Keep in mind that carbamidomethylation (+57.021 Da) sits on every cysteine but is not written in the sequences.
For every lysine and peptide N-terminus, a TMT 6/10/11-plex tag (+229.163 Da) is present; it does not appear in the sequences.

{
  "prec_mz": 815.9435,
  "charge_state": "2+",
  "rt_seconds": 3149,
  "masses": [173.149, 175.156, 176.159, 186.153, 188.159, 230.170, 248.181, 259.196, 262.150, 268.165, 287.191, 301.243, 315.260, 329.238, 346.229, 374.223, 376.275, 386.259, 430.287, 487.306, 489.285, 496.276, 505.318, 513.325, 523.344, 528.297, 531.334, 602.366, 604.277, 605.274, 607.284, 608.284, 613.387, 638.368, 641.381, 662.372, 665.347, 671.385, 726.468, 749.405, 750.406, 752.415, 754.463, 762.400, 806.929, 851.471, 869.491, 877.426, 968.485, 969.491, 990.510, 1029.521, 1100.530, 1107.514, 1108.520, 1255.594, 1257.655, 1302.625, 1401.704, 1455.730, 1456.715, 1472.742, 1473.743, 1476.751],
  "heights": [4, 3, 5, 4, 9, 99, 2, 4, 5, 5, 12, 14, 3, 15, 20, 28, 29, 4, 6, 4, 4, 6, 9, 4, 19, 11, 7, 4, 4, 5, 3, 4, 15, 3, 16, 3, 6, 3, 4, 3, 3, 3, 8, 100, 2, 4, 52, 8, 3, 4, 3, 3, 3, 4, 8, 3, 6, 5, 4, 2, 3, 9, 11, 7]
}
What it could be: {"GSPGLLDPCEK": 0.99}
Monoisotopic mass: 1629.8802 Da; Mass error: -4.7 ppm; Explained intensity: 66%; Bond coverage: 9 of 10; Precursor neutral mass: 1629.872 Da
Fragment assignments: 230.170 -> tag ion, 259.196 -> a1, 268.165 -> int(PGL), 287.191 -> b1, 346.229 -> a2, 374.223 -> b2, 376.275 -> y1, 487.306 -> y2-H2O, 496.276 -> int(PGLLD), 505.318 -> y2, 528.297 -> b4, 613.387 -> a5, 641.381 -> b5, 665.347 -> y3, 726.468 -> a6, 754.463 -> b6, 762.400 -> y4, 869.491 -> b7, 877.426 -> y5, 990.510 -> y6
Likely also present: VTTMSENDFK (2+, m/z 815.43): 430.287 -> b2, 523.344 -> y2, 531.334 -> b3, 638.368 -> y3, 662.372 -> b4, 749.405 -> b5, 752.415 -> y4, 968.485 -> y6, 1107.514 -> b8

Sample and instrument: Organisms in this study: Homo sapiens and Mus musculus. Conditions of this sample: method: TMT isobaric labelling, high pH reversed-phase fractionation, nanoLC-MS/MS DDA; fraction: fraction 11. The enzyme used for digestion was trypsin. Fragmentation | HCD.